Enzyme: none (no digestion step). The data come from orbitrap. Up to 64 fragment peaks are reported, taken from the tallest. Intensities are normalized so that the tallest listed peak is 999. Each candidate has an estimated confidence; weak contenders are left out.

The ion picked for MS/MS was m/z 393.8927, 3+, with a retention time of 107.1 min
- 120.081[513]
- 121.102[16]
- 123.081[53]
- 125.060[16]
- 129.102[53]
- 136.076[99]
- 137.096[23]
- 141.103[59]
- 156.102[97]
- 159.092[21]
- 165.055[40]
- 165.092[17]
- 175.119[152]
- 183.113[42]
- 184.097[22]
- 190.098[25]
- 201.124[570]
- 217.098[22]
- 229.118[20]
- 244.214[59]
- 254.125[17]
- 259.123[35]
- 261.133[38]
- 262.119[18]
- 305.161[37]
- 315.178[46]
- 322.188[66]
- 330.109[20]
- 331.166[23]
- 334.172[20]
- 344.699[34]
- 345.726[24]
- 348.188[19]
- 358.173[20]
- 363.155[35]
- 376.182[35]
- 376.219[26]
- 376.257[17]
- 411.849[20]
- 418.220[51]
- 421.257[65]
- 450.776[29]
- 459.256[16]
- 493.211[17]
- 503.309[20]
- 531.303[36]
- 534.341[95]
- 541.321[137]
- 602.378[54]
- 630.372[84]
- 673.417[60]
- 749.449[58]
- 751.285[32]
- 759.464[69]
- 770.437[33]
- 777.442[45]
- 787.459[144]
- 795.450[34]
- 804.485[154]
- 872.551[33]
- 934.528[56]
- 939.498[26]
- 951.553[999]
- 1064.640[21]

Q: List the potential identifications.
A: DIFNRLVFR 99%

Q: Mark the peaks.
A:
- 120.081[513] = F immonium
- 121.102[16] = unassigned
- 123.081[53] = unassigned
- 125.060[16] = unassigned
- 129.102[53] = unassigned
- 136.076[99] = unassigned
- 137.096[23] = unassigned
- 141.103[59] = unassigned
- 156.102[97] = unassigned
- 159.092[21] = unassigned
- 165.055[40] = unassigned
- 165.092[17] = unassigned
- 175.119[152] = y1
- 183.113[42] = unassigned
- 184.097[22] = unassigned
- 190.098[25] = unassigned
- 201.124[570] = a2
- 217.098[22] = unassigned
- 229.118[20] = b2
- 244.214[59] = unassigned
- 254.125[17] = unassigned
- 259.123[35] = unassigned
- 261.133[38] = unassigned
- 262.119[18] = int(FN)
- 305.161[37] = y2-NH3
- 315.178[46] = unassigned
- 322.188[66] = y2
- 330.109[20] = unassigned
- 331.166[23] = unassigned
- 334.172[20] = unassigned
- 344.699[34] = unassigned
- 345.726[24] = y5++
- 348.188[19] = unassigned
- 358.173[20] = b3-H2O
- 363.155[35] = unassigned
- 376.182[35] = unassigned
- 376.219[26] = unassigned
- 376.257[17] = unassigned
- 411.849[20] = unassigned
- 418.220[51] = int(FNR)
- 421.257[65] = y3
- 450.776[29] = unassigned
- 459.256[16] = unassigned
- 493.211[17] = unassigned
- 503.309[20] = unassigned
- 531.303[36] = int(IFNR)
- 534.341[95] = y4
- 541.321[137] = unassigned
- 602.378[54] = unassigned
- 630.372[84] = unassigned
- 673.417[60] = y5-NH3
- 749.449[58] = unassigned
- 751.285[32] = unassigned
- 759.464[69] = unassigned
- 770.437[33] = unassigned
- 777.442[45] = unassigned
- 787.459[144] = y6-NH3
- 795.450[34] = unassigned
- 804.485[154] = y6
- 872.551[33] = unassigned
- 934.528[56] = y7-NH3
- 939.498[26] = unassigned
- 951.553[999] = y7
- 1064.640[21] = y8

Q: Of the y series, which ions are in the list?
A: y1, y2, y3, y4, y5, y6, y7 and y8.

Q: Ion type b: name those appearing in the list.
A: b2.